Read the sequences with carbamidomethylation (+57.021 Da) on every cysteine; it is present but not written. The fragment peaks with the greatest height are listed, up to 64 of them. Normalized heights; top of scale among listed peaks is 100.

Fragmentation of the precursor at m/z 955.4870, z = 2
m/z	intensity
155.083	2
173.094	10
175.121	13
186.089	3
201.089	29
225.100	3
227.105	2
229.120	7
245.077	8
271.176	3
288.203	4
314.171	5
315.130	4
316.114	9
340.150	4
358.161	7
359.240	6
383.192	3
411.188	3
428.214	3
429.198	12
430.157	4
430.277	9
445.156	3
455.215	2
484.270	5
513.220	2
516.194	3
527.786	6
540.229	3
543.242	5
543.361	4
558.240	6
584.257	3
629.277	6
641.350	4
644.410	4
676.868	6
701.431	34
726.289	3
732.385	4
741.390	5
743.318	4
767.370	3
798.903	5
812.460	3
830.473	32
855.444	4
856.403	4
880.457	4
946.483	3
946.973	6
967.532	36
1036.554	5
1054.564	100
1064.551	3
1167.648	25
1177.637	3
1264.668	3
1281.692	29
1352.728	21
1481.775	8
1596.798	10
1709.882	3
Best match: AELEESNIGHEGTLAALR
Estimated probability: 0.95
Chemical formula: C80H132N24O30; Calculated mass: 1908.9541 Da; Cleavages seen: 11 of 17; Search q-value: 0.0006
Ions assigned:
m/z 173.094: a2
m/z 175.121: y1
m/z 201.089: b2
m/z 271.176: y2-NH3
m/z 288.203: y2
m/z 314.171: b3
m/z 359.240: y3
m/z 430.277: y4
m/z 484.270: y9++
m/z 543.361: y5
m/z 644.410: y6
m/z 701.431: y7
m/z 767.370: b15-H2O++
m/z 798.903: y15++
m/z 812.460: y8-H2O
m/z 830.473: y8
m/z 855.444: y16++
m/z 946.483: precursor-H2O++
m/z 946.973: precursor-NH3++
m/z 967.532: y9
m/z 1596.798: y15
m/z 1709.882: y16

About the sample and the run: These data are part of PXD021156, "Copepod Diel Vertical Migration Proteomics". Sample conditions: organism: Pleuromamma xiphias; material: whole body (single copepod); setting: open ocean, subtropical Atlantic, plankton tow. Proteins were cut into peptides with trypsin. For these measurements the instrument was Q Exactive and fragmentation was done by HCD.